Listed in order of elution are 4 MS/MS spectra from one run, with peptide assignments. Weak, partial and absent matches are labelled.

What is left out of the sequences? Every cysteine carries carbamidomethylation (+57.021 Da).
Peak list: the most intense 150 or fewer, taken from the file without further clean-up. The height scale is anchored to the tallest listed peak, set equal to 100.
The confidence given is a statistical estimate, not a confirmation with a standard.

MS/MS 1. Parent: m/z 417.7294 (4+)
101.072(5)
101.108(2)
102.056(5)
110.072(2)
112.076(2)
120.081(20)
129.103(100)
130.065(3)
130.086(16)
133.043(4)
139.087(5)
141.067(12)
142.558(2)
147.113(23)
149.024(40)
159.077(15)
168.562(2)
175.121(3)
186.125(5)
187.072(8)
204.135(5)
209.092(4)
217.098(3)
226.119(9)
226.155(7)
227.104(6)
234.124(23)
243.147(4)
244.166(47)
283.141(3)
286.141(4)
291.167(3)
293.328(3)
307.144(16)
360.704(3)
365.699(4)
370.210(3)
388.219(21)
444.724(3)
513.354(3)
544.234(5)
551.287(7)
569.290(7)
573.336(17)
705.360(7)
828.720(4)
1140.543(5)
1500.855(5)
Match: unknown

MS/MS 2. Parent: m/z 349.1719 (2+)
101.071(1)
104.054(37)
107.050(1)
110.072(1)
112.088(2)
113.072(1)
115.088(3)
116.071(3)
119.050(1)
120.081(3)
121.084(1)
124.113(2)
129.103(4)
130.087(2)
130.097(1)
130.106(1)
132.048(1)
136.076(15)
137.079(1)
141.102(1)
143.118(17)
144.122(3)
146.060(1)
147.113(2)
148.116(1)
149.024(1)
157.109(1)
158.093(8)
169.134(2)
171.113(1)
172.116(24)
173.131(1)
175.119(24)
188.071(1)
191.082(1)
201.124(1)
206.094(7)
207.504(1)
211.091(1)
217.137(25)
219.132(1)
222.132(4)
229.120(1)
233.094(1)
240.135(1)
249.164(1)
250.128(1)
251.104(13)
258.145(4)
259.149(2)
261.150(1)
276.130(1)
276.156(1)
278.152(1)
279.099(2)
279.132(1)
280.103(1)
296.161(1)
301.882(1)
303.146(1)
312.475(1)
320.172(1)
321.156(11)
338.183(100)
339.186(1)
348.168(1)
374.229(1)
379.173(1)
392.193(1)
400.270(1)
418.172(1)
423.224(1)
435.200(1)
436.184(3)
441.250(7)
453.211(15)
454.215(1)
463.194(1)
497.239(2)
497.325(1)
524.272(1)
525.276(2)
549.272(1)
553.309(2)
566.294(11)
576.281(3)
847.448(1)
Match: unidentified

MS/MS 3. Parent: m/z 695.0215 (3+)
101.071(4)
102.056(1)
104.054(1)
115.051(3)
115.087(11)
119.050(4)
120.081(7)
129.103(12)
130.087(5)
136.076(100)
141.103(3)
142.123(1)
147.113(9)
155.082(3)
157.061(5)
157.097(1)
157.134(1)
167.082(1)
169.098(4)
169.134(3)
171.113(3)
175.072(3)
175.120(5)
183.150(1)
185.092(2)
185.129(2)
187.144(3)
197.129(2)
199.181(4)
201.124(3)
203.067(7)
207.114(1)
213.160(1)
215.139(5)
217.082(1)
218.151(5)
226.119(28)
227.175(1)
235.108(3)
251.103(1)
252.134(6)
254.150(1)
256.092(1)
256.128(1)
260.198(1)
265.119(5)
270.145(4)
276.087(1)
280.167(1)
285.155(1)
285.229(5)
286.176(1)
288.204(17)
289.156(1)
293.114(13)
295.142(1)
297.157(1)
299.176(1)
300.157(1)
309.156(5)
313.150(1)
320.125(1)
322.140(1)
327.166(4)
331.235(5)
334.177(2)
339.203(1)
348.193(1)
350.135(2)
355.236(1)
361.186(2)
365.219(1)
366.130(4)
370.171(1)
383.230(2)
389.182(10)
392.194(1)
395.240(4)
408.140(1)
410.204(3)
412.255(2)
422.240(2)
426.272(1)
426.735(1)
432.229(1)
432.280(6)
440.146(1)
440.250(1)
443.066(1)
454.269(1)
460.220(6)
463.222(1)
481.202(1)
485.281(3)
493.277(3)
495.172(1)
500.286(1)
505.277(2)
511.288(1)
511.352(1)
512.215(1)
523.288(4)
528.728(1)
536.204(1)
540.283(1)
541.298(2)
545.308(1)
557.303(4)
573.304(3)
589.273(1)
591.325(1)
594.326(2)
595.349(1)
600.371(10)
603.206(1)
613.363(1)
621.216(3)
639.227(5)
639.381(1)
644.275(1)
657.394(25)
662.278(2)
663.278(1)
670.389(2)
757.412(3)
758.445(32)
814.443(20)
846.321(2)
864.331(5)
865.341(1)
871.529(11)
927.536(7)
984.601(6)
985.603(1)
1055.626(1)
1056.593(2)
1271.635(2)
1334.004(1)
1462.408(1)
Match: SDYEGSPQYALITGPATLAK via the M+1 peak
Posterior probability: 90%
Bonds covered: 14 of 19
Peaks accounted for: 136.076 [immonium Y], 758.445 [y8], 226.119 [internal PQ], 657.394 [y7], 293.114 [internal YE], 129.103 [y1-H2O], 871.529 [y9], 389.182 [internal PQY], 600.371 [y6], 147.113 [y1], 203.067 [b2], 460.220 [internal PQYA], 984.601 [y10], 432.280 [y4], 252.134 [internal PAT-H2O], 864.331 [b8], 130.087 [y1-NH3], 265.119 [internal YE-CO], 639.227 [b6], 218.151 [y2], 331.235 [y3], 215.139 [internal IT], 169.098 [internal PA], 101.071 [immonium Q], 270.145 [internal PAT], 327.166 [internal TGPA], 366.130 [b3], 199.181 [internal LI-CO], 621.216 [b6-H2O], 175.072 [a2], 757.412 [y15-NH3++], 187.144 [internal IT-CO], 235.108 [internal YA], 155.082 [internal GP], 141.103 [internal PA-CO], 201.124 [y2-NH3], 573.304 [internal PQYAL], 185.092 [internal SP], 846.321 [b8-H2O], 197.129 [internal IT-H2O], 185.129 [internal AL], 383.230 [internal PATL], 350.135 [internal YEG], 495.172 [b4], 207.114 [internal YA-CO], 157.097 [internal SP-CO], 313.150 [internal SPQ], 167.082 [internal SP-H2O], 102.056 [immonium E], 157.134 [internal AL-CO], 454.269 [internal PATLA], 408.140 [internal DYE], 227.175 [internal LI], 639.381 [y7-H2O], 286.176 [internal ATL], 295.142 [internal SPQ-H2O], 370.171 [internal GSPQ], 348.193 [internal YAL], 256.128 [internal TGP], 985.603 [y10 13C], 865.341 [b8 13C]

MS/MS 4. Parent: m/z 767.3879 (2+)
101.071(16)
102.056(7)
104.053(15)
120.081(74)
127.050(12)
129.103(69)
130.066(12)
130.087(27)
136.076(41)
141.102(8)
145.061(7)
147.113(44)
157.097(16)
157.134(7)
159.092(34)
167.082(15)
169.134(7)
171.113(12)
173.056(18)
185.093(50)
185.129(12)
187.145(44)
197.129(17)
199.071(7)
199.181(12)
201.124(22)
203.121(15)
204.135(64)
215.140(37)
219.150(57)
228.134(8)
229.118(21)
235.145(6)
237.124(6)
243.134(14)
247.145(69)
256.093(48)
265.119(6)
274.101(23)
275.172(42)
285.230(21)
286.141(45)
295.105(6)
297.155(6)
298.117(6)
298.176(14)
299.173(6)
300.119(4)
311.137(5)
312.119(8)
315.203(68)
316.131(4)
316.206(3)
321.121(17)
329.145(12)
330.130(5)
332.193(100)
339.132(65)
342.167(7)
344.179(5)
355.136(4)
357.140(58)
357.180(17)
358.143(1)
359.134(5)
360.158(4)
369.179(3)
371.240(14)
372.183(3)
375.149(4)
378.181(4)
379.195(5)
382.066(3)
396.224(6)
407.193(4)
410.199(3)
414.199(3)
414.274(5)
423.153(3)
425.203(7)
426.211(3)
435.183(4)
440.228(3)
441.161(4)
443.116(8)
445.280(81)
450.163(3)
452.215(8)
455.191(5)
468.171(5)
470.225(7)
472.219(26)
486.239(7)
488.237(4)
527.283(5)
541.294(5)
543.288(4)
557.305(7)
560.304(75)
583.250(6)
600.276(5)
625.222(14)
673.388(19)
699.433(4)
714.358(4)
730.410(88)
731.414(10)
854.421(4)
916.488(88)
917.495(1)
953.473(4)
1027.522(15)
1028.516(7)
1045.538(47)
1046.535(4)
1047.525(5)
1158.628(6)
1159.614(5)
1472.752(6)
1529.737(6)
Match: no peptide assigned

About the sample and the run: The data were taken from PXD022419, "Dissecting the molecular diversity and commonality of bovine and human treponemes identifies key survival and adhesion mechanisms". Proteins were cut into peptides with trypsin. Acquired on Q Exactive.